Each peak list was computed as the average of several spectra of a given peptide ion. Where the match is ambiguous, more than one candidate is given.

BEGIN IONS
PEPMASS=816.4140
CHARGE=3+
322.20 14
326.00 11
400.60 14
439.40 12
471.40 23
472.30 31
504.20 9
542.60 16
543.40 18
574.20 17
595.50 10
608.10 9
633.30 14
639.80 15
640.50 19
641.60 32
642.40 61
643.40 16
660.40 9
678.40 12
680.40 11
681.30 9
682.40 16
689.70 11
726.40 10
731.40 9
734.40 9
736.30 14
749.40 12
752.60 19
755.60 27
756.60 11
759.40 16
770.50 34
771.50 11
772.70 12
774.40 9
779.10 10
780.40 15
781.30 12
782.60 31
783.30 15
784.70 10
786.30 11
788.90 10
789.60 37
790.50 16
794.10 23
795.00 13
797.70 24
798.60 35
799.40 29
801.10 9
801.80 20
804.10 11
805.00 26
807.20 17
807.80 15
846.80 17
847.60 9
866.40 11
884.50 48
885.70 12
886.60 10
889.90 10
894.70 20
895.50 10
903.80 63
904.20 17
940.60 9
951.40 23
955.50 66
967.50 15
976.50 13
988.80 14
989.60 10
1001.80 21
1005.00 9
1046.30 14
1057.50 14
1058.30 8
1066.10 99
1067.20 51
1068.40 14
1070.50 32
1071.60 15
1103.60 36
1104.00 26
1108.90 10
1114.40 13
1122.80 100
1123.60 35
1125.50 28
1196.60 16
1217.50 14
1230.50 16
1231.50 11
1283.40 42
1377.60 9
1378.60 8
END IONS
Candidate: LQDDKKDNLFC(cam)WEIPVEIKG (prob. 99%)
Mods: carbamidomethylation on C11; Theoretical neutral mass: 2446.2202 Da; Explained intensity: 34%; Order taken from the database: L1-Q2, K5-F10, C11-W12, P15-V16, K19-G20
Assignments: 642.40 = y6, 755.60 = y7, 884.50 = y8, 1230.50 = y10, 988.80 = y16(2+), 1046.30 = y17(2+), 1103.60 = y18(2+), 472.30 = b4, 1217.50 = b10, 782.60 = b12(2+), 846.80 = b13(2+), 903.80 = b14(2+), 1001.80 = b16(2+), 1066.10 = b17(2+), 1122.80 = b18(2+), 689.70 = y11(2+) or b11(2+), 1070.50 = y9 or b9, 1377.60 = y11 or b11, 643.40 = y6 iso1, 756.60 = y7 iso1, 1231.50 = y10 iso1

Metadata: Organism(s): Rattus norvegicus. These are CID spectra. Expect fragment mass errors of up to 0.5 m/z.